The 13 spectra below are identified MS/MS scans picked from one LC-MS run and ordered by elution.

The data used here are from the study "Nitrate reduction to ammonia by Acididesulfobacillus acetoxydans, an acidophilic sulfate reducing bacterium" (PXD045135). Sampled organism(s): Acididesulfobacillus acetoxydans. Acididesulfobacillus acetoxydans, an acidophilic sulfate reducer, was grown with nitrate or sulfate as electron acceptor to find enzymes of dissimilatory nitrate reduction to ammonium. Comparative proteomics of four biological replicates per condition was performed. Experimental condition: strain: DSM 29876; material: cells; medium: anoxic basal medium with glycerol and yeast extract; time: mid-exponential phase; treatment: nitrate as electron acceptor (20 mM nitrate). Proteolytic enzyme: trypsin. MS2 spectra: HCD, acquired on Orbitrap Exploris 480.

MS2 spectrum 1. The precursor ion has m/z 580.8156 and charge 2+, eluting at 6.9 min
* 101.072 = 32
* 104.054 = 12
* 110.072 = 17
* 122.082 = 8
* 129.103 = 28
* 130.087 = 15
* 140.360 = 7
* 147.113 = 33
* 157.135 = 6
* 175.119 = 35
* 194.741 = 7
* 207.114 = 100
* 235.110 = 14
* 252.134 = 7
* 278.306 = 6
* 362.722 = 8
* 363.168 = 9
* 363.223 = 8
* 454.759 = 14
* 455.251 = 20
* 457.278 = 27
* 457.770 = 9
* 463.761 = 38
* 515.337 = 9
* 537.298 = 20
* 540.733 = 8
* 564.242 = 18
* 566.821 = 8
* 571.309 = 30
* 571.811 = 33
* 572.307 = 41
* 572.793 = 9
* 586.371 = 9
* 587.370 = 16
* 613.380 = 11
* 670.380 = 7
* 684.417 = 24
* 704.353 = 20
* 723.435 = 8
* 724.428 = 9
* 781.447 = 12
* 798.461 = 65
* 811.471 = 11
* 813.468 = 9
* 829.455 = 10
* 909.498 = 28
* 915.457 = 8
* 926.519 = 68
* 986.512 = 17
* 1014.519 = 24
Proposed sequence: SFQNARPGGVK 99%
Ions assigned: 207.114 a2; 926.519 y9; 798.461 y8; 572.307 precursor-17^2; 463.761 y9^2; 147.113 y1; 571.811 precursor-18^2; 101.072 imm Q; 909.498 y9-17; 129.103 y1-18; 457.278 y5; 684.417 y7; 1014.519 b10; 704.353 b6; 537.298 y10^2; 455.251 y9-17^2; 130.087 y1-17; 235.110 b2; 613.380 y6; 363.168 b3; 915.457 b9

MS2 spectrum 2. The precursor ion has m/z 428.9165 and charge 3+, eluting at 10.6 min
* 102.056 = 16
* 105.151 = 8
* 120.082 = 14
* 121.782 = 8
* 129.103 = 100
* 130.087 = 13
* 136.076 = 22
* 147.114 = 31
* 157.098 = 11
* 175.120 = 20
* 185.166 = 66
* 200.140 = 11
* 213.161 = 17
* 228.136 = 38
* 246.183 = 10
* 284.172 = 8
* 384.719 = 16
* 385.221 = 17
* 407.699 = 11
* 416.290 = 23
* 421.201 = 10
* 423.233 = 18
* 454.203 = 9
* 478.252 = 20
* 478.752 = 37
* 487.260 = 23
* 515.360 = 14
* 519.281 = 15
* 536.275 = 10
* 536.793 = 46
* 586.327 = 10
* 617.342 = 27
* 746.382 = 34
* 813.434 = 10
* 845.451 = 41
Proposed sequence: LVVQVEGAKGER 99%
Ions assigned: 185.166 a2; 536.793 y10^2; 845.451 y8; 228.136 VQ internal; 746.382 y7; 617.342 y6; 487.260 y9^2; 478.252 y9-18^2; 175.120 y1; 423.233 y8^2; 213.161 b2; 102.056 imm E; 200.140 AK internal; 586.327 y11^2

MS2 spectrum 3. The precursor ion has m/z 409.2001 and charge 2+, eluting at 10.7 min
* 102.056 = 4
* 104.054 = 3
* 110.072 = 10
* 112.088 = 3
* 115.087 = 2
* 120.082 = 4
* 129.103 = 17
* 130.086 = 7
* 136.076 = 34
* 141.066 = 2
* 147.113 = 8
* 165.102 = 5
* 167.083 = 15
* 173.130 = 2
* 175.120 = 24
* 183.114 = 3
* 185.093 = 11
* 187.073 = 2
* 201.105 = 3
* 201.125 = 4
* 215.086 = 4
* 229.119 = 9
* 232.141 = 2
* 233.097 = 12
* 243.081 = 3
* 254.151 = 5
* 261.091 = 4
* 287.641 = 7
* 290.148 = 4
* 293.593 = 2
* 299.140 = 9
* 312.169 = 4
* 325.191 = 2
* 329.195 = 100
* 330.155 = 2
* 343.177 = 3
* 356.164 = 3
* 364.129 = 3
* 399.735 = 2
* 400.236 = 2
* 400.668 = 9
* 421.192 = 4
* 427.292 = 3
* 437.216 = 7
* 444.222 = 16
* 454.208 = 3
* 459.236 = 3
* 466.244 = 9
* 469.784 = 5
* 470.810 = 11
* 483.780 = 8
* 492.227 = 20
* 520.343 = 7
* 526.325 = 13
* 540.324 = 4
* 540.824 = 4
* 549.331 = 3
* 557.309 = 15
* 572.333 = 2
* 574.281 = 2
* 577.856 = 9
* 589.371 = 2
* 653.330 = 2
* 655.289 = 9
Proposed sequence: EMLDPGR 99%
Ions assigned: 329.195 y3; 175.120 y1; 444.222 y4; 557.309 y5; 233.097 a2; 261.091 b2; 102.056 a1; 312.169 y3-17; 243.081 b2-18; 112.088 imm R-17; 104.054 imm M; 356.164 b3-18; 232.141 y2

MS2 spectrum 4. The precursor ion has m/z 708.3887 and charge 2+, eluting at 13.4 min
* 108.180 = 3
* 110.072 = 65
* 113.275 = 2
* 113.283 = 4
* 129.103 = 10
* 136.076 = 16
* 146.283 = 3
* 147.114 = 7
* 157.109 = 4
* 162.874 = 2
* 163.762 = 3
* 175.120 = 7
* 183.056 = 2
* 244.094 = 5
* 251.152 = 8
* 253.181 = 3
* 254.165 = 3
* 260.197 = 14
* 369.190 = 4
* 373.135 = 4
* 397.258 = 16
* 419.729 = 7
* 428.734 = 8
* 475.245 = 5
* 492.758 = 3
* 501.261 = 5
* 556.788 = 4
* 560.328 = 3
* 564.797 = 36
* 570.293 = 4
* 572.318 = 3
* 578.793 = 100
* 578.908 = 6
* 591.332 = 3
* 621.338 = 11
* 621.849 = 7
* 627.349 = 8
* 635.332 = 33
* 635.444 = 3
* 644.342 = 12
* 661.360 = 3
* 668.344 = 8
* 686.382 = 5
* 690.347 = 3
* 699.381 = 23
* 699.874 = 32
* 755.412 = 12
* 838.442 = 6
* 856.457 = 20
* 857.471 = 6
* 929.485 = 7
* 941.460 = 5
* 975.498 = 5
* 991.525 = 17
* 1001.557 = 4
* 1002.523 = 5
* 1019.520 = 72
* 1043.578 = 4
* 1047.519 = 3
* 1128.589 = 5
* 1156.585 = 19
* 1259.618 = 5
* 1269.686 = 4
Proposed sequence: REEIVQTYHLK 99%
Ions assigned: 578.793 b9^2; 1019.520 b8; 110.072 imm H; 635.332 b10^2; 699.874 precursor-17^2; 699.381 precursor-18^2; 856.457 b7; 1156.585 b9; 991.525 a8; 397.258 y3; 136.076 imm Y; 260.197 y2; 644.342 y5-17; 755.412 b6; 621.338 y10-18^2; 129.103 y1-18; 627.349 b5; 428.734 b7^2; 251.152 HL internal; 419.729 b7-18^2; 147.114 y1; 838.442 b7-18; 501.261 b8-18^2; 1128.589 a9; 1269.686 b10; 560.328 y4; 661.360 y5

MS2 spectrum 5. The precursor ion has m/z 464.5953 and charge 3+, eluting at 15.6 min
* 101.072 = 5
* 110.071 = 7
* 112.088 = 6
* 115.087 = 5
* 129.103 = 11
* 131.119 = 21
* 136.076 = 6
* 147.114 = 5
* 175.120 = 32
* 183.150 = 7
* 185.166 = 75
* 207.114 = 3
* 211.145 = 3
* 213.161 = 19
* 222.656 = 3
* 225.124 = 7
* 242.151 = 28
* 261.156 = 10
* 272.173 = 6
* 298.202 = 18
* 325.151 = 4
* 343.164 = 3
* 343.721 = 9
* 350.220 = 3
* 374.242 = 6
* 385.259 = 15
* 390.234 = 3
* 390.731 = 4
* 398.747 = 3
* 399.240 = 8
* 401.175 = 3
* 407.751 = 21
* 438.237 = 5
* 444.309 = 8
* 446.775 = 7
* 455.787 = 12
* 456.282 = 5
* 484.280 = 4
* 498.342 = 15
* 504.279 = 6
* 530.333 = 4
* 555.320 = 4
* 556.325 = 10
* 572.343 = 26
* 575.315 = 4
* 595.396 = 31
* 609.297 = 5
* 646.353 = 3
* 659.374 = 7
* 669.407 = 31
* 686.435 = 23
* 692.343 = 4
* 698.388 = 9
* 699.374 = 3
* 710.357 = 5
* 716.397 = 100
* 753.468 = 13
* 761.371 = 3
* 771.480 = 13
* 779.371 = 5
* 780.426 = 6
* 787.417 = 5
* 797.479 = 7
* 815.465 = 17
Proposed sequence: LVHSGDTSPLLPR 99%
Ions assigned: 185.166 a2; 175.120 y1; 595.396 y5; 213.161 b2; 298.202 y5^2; 498.342 y4; 385.259 y3; 110.071 imm H; 272.173 y2; 112.088 imm R-17; 779.371 b8-18; 609.297 b6; 710.357 b7; 692.343 b7-18; 350.220 b3

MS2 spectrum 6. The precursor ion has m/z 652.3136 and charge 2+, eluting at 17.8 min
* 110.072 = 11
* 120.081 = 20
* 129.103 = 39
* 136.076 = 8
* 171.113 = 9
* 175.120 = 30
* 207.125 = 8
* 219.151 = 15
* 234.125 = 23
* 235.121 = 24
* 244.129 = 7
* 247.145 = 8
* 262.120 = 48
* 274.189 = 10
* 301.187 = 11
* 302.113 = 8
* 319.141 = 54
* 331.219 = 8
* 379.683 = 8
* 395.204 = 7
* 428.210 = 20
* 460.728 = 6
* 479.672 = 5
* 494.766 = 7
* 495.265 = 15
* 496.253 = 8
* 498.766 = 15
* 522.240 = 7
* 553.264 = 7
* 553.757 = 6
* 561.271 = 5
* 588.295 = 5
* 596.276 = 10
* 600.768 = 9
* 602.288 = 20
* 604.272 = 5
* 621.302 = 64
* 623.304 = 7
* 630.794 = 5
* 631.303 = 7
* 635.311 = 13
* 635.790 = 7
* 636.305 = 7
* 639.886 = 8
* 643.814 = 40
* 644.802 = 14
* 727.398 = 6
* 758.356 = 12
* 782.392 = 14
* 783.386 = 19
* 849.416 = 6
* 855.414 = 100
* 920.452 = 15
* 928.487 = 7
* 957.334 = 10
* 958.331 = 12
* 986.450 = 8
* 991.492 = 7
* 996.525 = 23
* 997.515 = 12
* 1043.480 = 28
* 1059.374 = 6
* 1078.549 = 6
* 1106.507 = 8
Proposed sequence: TPDAHFMTEVR 90%
Ions assigned: 175.120 y1; 120.081 imm F; 782.392 y6; 635.311 y5; 110.072 imm H; 274.189 y2; 171.113 a2; 522.240 b5; 553.264 y9^2

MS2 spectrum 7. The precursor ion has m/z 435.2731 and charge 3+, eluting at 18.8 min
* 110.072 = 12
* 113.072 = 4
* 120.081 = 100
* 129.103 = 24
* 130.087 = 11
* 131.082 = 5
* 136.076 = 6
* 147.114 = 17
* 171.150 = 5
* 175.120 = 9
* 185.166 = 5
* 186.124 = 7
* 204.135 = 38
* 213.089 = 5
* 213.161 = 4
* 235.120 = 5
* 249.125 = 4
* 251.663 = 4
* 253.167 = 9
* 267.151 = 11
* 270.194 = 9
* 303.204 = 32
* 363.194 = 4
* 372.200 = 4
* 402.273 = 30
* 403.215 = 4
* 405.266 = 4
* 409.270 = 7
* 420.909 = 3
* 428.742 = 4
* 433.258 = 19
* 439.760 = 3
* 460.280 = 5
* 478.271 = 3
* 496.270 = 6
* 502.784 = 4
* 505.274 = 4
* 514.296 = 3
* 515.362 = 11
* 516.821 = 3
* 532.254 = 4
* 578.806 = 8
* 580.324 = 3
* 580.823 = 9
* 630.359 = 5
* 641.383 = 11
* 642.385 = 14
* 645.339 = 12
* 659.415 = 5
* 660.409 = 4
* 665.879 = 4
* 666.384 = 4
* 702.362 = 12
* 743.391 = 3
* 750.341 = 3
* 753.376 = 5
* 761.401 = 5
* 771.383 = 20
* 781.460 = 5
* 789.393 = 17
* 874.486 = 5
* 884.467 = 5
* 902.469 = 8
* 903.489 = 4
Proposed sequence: RRLPPGLELPR 90%
Ions assigned: 175.120 y1; 409.270 b3-17; 659.415 b6-18; 460.280 b8^2; 781.460 y7; 516.821 b9^2; 439.760 y8^2; 514.296 y4
Likely interfering peptide: LRYPDGSLVVGK (3+, m/z 435.25): 147.114 y1; 204.135 y2; 270.194 b2; 303.204 y3; 402.273 y4; 433.258 b3; 645.339 b5; 702.362 b6; 789.393 b7

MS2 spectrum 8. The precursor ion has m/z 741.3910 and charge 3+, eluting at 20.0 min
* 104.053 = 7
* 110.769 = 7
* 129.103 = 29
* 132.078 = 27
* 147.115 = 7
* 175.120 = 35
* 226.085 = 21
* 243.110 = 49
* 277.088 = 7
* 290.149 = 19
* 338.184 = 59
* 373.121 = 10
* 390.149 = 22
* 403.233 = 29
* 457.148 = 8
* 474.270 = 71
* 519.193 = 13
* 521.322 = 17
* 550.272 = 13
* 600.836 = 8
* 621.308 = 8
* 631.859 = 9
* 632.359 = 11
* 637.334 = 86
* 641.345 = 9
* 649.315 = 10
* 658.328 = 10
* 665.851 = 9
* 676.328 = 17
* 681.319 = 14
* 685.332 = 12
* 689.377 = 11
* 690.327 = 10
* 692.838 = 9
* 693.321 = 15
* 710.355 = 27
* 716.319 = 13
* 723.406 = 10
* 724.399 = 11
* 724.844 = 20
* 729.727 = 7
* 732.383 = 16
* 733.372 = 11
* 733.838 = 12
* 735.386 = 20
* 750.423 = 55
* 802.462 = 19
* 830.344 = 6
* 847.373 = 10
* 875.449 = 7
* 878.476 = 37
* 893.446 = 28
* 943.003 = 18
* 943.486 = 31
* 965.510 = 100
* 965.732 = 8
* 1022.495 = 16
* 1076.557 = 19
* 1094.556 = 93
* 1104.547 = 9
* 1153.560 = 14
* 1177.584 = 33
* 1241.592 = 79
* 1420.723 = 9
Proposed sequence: RQFKEIPGIMEGTGKPDYR 90%
Ions assigned: 338.184 y2; 175.120 y1; 893.446 y8; 735.386 y6; 802.462 b6; 943.003 b17^2; 1022.495 y9; 550.272 y4; 689.377 b5; 600.836 b10^2; 104.053 imm M; 875.449 y8-18
Likely interfering peptide: NQM[Oxidation]ESQLYALDR (2+, m/z 742.35): 243.110 b2; 290.149 y2; 390.149 b3; 403.233 y3; 474.270 y4; 519.193 b4; 637.334 y5; 750.423 y6; 878.476 y7; 965.510 y8; 1094.556 y9; 1241.592 y10

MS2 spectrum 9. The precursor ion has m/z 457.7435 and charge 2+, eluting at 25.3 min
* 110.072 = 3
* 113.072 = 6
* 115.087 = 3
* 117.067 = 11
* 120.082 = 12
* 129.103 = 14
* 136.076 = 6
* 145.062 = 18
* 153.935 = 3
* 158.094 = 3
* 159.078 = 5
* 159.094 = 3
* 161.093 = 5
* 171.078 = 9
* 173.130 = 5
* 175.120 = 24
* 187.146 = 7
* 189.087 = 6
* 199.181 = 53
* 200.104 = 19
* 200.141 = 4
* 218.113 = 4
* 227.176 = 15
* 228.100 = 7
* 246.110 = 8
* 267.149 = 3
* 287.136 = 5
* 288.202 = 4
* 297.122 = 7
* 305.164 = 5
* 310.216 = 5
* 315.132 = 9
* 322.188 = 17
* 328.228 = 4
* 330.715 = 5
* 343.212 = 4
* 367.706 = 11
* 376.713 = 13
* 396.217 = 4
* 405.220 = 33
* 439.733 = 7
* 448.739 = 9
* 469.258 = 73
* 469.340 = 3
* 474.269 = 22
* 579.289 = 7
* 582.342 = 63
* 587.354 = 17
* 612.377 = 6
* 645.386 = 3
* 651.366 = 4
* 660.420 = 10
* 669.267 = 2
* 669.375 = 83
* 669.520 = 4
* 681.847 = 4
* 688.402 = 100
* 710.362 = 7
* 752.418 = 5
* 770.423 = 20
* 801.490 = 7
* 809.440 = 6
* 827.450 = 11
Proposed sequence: SGTSLFFR 99%
Ions assigned: 669.375 y5; 469.258 y3; 582.342 y4; 405.220 y7-18^2; 175.120 y1; 770.423 y6; 145.062 b2; 322.188 y2; 376.713 y6-18^2; 120.082 imm F; 117.067 a2; 827.450 y7; 315.132 b4-18; 171.078 TS-18 internal; 448.739 precursor-18^2; 246.110 b3; 228.100 b3-18; 809.440 y7-18; 189.087 TS internal; 752.418 y6-18; 159.078 GT internal; 305.164 y2-17; 161.093 TS-28 internal; 651.366 y5-18; 218.113 a3; 158.094 y1-17
Likely interfering peptide: LITLGLER (2+, m/z 457.79): 227.176 b2; 328.228 b3; 474.269 y4; 587.354 y5; 688.402 y6; 801.490 y7

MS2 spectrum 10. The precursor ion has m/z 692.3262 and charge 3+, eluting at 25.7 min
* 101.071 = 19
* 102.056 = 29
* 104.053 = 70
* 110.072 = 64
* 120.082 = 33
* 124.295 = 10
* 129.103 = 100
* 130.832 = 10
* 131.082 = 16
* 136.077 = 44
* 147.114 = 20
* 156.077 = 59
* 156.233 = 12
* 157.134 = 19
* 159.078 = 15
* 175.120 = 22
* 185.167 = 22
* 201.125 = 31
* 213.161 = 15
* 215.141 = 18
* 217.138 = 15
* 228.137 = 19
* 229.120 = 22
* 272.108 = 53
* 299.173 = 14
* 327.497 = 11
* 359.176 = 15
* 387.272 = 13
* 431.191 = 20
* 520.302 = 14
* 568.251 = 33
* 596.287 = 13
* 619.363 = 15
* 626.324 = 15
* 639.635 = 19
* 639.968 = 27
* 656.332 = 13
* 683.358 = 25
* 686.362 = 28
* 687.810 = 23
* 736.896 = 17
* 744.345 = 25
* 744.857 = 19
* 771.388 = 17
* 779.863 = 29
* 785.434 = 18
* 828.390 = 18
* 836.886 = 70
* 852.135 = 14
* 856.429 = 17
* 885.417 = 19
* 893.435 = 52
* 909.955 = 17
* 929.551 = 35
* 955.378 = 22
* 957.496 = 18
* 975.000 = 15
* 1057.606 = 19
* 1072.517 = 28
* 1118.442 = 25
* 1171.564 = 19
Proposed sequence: GTMLNALKQYEEEHSSTH 99%
Ions assigned: 836.886 y14^2; 104.053 imm M; 110.072 imm H; 156.077 y1; 272.108 b3-18; 893.435 y15^2; 136.077 imm Y; 568.251 y5; 102.056 imm E; 779.863 y13^2; 639.968 y16^3 M+1; 744.345 y12^2; 683.358 b7-18; 1118.442 y9; 687.810 y11^2; 955.378 y8; 431.191 y4; 639.635 y16^3; 228.137 LN internal; 101.071 imm Q; 131.082 a2; 159.078 b2; 359.176 MLN internal; 299.173 LNA internal

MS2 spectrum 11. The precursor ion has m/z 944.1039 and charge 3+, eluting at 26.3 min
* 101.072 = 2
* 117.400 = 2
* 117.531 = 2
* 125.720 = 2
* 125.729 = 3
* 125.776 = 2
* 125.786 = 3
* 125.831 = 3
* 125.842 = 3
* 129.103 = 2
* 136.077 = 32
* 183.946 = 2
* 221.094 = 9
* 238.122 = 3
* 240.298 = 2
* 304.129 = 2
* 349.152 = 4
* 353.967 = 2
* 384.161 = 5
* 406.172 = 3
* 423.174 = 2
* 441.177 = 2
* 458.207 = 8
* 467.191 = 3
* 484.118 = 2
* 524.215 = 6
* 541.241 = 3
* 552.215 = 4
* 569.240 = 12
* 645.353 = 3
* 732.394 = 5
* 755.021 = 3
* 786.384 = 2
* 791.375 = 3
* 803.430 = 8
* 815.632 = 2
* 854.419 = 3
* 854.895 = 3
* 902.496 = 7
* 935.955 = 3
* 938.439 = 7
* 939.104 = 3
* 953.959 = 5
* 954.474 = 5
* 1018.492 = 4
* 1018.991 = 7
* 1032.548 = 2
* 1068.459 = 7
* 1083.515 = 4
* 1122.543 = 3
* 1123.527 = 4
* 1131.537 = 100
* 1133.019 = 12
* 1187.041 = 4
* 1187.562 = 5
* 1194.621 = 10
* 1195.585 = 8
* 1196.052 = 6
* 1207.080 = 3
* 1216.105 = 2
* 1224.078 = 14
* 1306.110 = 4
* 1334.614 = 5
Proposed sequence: YGYGQPEEAERSGPDYEVASVEELR 90%
Ions assigned: 1131.537 y20^2; 136.077 imm Y; 1224.078 y22^2; 569.240 b5; 1194.621 y10; 221.094 b2; 1195.585 y21^2; 803.430 y7; 902.496 y8; 938.439 precursor-17^3; 1018.991 y18^2 M+1; 384.161 b3; 732.394 y6; 953.959 y17^2; 349.152 YGQ internal; 1018.492 y18^2; 1187.041 y21-17^2; 552.215 b5-17; 541.241 a5; 1122.543 y20-18^2; 406.172 GYGQ internal; 645.353 y5; 441.177 b4; 101.072 imm Q; 423.174 b4-18

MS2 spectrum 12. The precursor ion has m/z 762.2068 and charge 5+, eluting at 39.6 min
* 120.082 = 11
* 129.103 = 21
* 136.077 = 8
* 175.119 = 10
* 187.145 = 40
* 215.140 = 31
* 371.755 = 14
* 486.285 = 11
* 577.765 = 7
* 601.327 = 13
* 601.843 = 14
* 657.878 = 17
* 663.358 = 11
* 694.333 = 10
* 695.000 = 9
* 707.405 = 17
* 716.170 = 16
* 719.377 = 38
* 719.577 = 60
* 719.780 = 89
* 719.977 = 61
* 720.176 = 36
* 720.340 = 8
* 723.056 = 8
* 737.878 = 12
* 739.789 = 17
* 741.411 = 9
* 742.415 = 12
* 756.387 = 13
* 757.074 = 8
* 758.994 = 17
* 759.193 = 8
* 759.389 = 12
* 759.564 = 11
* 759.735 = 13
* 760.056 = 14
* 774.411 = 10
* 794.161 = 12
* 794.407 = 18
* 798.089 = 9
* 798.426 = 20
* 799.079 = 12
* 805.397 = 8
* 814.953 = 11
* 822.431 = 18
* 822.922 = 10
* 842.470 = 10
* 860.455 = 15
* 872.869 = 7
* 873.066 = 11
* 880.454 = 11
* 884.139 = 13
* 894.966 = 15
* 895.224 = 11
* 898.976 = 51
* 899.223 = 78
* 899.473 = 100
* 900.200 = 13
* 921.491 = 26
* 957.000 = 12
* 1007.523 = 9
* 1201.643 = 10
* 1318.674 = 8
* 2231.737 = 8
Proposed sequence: LTPDDKEFVLAWAHQAGGDKDVVITENDVKNLIR 90%
Ions assigned: 719.780 y32^5 M+2; 719.977 y32^5 M+3; 719.577 y32^5 M+1; 187.145 a2; 719.377 y32^5; 215.140 b2; 921.491 y25^3; 798.426 y22^3 M+1; 657.878 y11^2; 707.405 y12^2; 371.755 y6^2; 601.327 y10^2; 120.082 imm F; 486.285 y8^2; 1201.643 y10; 774.411 y21^3; 175.119 y1; 798.089 y22^3

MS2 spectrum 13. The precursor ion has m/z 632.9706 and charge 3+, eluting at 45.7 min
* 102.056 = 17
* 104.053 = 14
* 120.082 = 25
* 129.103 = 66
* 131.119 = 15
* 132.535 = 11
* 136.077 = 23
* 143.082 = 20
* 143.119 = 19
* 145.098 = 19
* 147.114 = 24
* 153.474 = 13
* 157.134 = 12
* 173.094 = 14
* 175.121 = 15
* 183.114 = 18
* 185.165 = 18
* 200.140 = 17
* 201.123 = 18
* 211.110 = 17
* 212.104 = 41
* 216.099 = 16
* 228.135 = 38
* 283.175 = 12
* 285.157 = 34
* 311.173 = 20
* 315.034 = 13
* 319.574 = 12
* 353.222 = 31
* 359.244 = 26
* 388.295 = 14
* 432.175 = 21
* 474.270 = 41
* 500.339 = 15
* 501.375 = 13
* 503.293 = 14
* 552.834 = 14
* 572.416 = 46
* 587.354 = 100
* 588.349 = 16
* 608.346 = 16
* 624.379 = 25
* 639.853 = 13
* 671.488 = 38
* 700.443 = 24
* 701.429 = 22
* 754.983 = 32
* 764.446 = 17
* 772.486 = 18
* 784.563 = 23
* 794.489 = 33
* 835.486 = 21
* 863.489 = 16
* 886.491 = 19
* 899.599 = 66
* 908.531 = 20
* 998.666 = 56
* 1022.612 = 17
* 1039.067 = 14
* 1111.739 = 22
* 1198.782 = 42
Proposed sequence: MWNYASEEDAILDALR 90%
Ions assigned: 587.354 y5; 474.270 y4; 359.244 y3; 700.443 y6; 136.077 imm Y; 432.175 b3; 886.491 y8; 102.056 imm E; 175.121 y1; 104.053 imm M
Likely interfering peptide: LNGLAVRVPTPNVSLVDLVAILKK (4+, m/z 633.15): 147.114 y1; 228.135 b2; 285.157 b3; 388.295 y3; 572.416 y5; 671.488 y6; 899.599 y8; 998.666 y9; 1198.782 y11